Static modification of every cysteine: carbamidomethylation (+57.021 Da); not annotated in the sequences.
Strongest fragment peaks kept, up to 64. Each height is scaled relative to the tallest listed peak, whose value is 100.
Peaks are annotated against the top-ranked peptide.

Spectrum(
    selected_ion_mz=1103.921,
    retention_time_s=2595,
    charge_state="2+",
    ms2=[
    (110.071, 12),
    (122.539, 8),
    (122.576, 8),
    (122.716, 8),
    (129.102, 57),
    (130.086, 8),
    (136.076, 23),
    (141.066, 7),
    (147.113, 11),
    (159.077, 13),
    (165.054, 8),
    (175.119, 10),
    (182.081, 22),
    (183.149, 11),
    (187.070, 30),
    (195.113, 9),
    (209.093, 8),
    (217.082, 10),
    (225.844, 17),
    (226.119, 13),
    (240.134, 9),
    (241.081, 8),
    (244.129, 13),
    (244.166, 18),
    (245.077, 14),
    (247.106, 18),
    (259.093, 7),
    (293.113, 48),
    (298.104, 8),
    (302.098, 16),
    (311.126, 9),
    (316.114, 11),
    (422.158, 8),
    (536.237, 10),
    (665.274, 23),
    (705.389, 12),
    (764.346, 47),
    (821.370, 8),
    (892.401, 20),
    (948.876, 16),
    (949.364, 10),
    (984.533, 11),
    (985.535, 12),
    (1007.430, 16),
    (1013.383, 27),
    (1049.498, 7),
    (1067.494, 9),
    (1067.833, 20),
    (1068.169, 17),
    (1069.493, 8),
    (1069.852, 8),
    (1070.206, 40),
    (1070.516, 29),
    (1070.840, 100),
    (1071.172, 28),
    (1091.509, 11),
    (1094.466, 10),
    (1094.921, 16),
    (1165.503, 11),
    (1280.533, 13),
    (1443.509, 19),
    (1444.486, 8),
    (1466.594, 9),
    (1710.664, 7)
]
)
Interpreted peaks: {"y1": 182.081, "y2": 311.126, "y14": 1443.509, "b2": 244.129, "b4": 536.237, "b5": 665.274, "b6": 764.346, "b7": 821.370, "b8": 892.401, "b9": 1007.430, "b10": 1094.466, "b11": 1165.503, "b12": 1280.533, "b14": 1466.594, "b16": 1710.664, "b18^2": 948.876, "b19^2": 1013.383, "y2-H2O": 293.113, "y3-H2O": 422.158, "b2-H2O": 226.119, "prec-H2O^2": 1094.921, "EGE-H2O internal": 298.104, "DGE internal": 302.098, "EGE internal": 316.114, "imm. Y": 136.076}
Top candidate: KDYEEVGADSADGEDEGEEY
How sure: firm
Lower-ranked matches: none in contention
PTMs: none
Chemical formula: C90H127N21O44
Backbone bonds with an ion: 14 of 19
From protein: Tubulin alpha-1C chain (TUBA1C, Q9BQE3)
Specificity: one end was not made by the enzyme

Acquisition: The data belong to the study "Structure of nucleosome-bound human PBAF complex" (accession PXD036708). The sample derives from Homo sapiens. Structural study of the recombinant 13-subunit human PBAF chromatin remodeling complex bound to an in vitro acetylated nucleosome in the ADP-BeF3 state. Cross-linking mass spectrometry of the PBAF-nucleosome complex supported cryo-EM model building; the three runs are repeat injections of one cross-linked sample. Sample conditions: strain: Expi293F; material: purified recombinant PBAF complex bound to acetylated nucleosome; treatment: DSS cross-linking with ADP-BeF3. The peptides come from proteins digested with trypsin. Run on Q Exactive, fragmented with HCD.